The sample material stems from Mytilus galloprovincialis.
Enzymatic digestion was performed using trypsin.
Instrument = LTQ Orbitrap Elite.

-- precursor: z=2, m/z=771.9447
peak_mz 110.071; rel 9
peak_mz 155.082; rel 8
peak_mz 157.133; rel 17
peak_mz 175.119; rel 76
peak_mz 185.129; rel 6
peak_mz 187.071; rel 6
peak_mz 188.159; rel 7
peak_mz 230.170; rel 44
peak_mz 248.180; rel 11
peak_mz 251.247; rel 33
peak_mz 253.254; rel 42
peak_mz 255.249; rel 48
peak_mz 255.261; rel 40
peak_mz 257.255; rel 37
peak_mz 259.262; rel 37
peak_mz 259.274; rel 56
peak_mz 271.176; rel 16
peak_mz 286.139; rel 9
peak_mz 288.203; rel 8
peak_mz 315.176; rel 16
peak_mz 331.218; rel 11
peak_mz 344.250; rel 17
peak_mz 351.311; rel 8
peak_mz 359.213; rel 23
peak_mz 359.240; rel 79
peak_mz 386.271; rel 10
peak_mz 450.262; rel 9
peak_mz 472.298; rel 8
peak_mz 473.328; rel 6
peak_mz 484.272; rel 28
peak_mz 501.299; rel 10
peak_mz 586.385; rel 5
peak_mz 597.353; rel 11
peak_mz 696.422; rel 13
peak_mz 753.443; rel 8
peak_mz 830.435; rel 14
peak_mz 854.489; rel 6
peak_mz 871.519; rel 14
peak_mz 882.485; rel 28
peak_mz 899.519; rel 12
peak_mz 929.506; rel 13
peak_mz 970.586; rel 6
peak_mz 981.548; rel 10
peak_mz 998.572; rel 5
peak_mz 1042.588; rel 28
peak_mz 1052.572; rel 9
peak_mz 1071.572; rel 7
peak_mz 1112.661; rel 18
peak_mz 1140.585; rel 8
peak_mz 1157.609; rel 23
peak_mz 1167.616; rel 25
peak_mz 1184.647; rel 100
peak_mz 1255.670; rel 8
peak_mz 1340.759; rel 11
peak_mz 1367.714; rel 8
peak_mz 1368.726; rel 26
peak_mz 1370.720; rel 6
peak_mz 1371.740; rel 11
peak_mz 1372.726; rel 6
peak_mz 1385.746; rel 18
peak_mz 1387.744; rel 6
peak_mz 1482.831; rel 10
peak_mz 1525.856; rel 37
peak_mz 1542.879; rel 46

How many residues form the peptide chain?
Number of residues: 12.

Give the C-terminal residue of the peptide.
Residue: arginine (R).

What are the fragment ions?
175.119 is y1, 288.203 is y2, 359.240 is y3, 830.435 is y8, 929.506 is y9, 1042.588 is y10, 1157.609 is y11, 386.271 is b1, 501.299 is b2, 899.519 is b6, 450.262 is b6 2+, 1184.647 is b9, 271.176 is y2-NH3, 1140.585 is y11-NH3, 484.272 is b2-NH3, 597.353 is b3-NH3, 696.422 is b4-NH3, 753.443 is b5-NH3, 882.485 is b6-NH3, 981.548 is b7-NH3, 1167.616 is b9-NH3, 586.385 is a3, 871.519 is a6, 1542.879 is precursor, 157.133 is int. AI-CO, 185.129 is int. AI, 187.071 is int. GE, 286.139 is int. VGE, 230.170 is whole tag

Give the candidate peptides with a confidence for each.
[+229.1629]-RDIVGEVADAIR
Confidence: 99%
Other contenders: none

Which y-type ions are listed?
y1, y2, y3, y8, y9, y10 and y11.

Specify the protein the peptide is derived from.
alpha-L-fucosidase (MGAL_10B060485, A0A8B6HR56), residues 405 to 416.

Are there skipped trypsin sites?
Yes, 1: after R1.

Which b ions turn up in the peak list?
b1, b2, b6 and b9.